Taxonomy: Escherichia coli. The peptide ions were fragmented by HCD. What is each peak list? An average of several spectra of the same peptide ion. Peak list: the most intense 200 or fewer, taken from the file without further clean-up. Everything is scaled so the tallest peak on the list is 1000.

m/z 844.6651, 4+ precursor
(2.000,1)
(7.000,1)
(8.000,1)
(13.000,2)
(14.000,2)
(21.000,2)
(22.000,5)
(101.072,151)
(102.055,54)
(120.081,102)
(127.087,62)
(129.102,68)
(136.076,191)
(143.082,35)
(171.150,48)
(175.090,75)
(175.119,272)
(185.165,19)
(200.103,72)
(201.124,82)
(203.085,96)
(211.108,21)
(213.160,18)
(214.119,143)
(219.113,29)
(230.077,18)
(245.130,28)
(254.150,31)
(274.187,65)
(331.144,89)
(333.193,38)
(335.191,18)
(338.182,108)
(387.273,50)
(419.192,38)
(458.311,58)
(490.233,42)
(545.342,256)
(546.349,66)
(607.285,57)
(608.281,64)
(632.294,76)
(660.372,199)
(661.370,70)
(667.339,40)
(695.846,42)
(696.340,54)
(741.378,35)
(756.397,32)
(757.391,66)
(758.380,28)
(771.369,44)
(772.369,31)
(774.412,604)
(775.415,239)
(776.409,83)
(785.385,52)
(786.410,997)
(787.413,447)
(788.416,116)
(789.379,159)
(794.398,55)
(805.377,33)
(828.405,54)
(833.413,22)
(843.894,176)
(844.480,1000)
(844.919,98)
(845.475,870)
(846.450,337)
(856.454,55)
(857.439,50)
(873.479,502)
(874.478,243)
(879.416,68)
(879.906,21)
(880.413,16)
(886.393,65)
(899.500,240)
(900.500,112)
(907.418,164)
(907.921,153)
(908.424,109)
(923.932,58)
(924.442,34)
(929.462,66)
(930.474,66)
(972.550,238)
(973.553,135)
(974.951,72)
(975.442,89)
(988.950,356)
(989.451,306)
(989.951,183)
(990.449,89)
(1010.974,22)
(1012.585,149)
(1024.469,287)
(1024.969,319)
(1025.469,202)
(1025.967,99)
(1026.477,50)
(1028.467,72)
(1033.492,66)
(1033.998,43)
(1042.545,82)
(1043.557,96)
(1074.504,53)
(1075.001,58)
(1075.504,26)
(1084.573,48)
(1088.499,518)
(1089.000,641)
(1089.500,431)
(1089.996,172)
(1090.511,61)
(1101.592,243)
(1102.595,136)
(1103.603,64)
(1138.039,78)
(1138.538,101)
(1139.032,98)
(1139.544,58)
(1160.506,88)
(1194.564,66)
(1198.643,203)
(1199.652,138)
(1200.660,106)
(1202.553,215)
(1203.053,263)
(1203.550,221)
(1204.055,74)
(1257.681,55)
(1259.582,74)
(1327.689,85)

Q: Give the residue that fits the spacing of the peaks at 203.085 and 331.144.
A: A residue mass of 128.059, that of glutamine (Q), matches the observed gap of 128.059.

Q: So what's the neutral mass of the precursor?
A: 3374.631 Da; that is (m/z − 1.00728) times 4.

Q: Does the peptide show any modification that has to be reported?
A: No, none.

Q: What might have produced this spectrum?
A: AMQLGGHVEASNEREFGYAQVEVVNDSALVR (near certain, 99%)

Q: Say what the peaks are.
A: Q immonium (101.072); E immonium (102.055); F immonium (120.081); Y immonium (136.076); a2 (175.090); y1 (175.119); internal-LV-28 (185.165); internal-AQ (200.103); b2 (203.085); internal-LV (213.160); internal-VN (214.119); internal-ND (230.077); y2 (274.187); b3 (331.144); y3 (387.273); y4 (458.311); y5 (545.342); y5 13C (546.349); y6 (660.372); y6 13C (661.370); y7-18 (756.397); y7-17 (757.391); y7 (774.412); y7 13C (775.415); y7 13C2 (776.409); b8 (794.398); b15^2+ (805.377); y8-17 (856.454); y8 (873.479); y8 13C (874.478); b17^2+ (907.418); b17^2+ 13C (907.921); b17^2+ 13C2 (908.424); y9 (972.550); y9 13C (973.553); b18^2+ (988.950); b18^2+ 13C (989.451); b18^2+ 13C2 (989.951); b18^2+ 13C3 (990.449); b19^2+ (1024.469); b19^2+ 13C (1024.969); b19^2+ 13C2 (1025.469); b19^2+ 13C3 (1025.967); y10-17 (1084.573); b20^2+ (1088.499); b20^2+ 13C (1089.000); b20^2+ 13C2 (1089.500); b20^2+ 13C3 (1089.996); y10 (1101.592); y10 13C (1102.595); y10 13C2 (1103.603); b21^2+ (1138.039); b21^2+ 13C (1138.538); b21^2+ 13C2 (1139.032); b21^2+ 13C3 (1139.544); b22^2+ (1202.553); b22^2+ 13C (1203.053); b22^2+ 13C2 (1203.550); b22^2+ 13C3 (1204.055)

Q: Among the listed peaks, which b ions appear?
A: b2, b3, b8, b15, b17, b18, b19, b20, b21 and b22.

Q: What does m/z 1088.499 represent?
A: m/z 1088.499: b20^2+, the first 20 residues (AMQLGGHVEASNEREFGYAQ), charge 2+.